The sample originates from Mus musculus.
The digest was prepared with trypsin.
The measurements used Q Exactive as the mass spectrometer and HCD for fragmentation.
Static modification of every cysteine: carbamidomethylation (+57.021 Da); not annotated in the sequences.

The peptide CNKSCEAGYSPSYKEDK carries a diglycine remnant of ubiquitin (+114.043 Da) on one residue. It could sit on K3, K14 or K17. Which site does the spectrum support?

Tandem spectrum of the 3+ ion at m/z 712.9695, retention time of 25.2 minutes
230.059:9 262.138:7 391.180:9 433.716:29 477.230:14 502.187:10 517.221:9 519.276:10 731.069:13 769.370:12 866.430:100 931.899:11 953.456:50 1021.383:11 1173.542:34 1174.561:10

The peptide is CNK(gg)SCEAGYSPSYKEDK, with the modification on K3. Placement on K3 fits y7+ at 866.430, y8+ at 953.456 and y10+ at 1173.542; placement on K14 does not. On the basis of y7+ at 866.430, y8+ at 953.456 and y10+ at 1173.542, the site that fits is K3, not K17.

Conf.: 99%
Annotation: y2+ (262.14), y3+ (391.18), y4+ (519.28), y6+ (769.37), y7+ (866.43), y7++ (433.72), y8+ (953.46), y8++ (477.23), y10+ (1173.54), b3+ (517.22), b8+ (1021.38), b8-H2O++ (502.19)